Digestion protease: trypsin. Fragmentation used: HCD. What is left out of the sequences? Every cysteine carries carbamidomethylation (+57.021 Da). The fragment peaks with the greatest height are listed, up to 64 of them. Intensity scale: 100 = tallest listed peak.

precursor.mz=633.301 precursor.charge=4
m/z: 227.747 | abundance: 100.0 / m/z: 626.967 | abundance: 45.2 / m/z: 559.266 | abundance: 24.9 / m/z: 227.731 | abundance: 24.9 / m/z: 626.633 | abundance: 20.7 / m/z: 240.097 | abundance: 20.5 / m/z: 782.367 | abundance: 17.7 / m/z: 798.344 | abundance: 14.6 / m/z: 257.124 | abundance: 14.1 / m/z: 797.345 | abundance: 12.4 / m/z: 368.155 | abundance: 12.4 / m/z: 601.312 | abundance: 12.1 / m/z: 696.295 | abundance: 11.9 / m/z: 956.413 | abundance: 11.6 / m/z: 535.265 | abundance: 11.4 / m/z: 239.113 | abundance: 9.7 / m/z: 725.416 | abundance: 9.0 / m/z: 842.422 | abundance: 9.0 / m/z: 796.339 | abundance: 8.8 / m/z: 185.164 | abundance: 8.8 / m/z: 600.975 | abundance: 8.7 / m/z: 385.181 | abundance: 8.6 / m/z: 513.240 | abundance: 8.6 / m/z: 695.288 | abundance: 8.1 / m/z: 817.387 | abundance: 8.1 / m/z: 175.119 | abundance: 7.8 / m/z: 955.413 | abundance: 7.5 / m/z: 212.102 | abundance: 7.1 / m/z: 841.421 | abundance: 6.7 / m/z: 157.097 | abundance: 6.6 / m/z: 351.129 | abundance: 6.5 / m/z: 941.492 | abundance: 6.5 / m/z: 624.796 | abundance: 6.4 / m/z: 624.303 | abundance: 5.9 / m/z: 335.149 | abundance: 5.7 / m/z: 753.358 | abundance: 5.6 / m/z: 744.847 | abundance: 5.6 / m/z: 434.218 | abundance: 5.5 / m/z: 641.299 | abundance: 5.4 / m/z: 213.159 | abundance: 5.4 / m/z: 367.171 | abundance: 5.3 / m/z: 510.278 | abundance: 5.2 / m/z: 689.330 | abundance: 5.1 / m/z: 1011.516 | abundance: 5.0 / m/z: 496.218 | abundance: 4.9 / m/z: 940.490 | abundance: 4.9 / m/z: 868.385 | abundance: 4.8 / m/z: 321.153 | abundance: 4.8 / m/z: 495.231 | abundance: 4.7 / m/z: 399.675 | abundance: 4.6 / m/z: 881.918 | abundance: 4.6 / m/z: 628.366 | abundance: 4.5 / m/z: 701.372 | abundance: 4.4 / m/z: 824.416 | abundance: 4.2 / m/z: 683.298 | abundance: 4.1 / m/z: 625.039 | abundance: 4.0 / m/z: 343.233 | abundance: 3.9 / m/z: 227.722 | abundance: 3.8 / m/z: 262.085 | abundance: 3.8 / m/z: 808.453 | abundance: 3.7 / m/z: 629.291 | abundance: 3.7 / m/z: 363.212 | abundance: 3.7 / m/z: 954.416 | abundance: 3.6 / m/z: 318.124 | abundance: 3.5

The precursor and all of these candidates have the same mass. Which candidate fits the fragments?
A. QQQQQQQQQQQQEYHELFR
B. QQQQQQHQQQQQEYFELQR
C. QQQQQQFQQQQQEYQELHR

Pick A, QQQQQQQQQQQQEYHELFR.

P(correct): 0.99
Peak identities: 175.12 [y1+], 701.37 [y5+], 689.33 [y10++], 753.36 [y11++], 817.39 [y12++], 257.12 [b2+], 385.18 [b3+], 513.24 [b4+], 641.30 [b5+], 744.85 [y11-NH3++], 239.11 [b2-H2O+], 240.10 [b2-NH3+], 367.17 [b3-H2O+], 368.16 [b3-NH3+], 495.23 [b4-H2O+], 496.22 [b4-NH3+]
Likely also present: LVEAHGSFVSATCTVCR/3 at m/z 631.97, with 213.16 [b2+], 335.15 [y2+], 434.22 [y3+], 535.27 [y4+], 796.34 [y6+], 841.42 [b8+], 940.49 [b9+], 954.42 [y8+]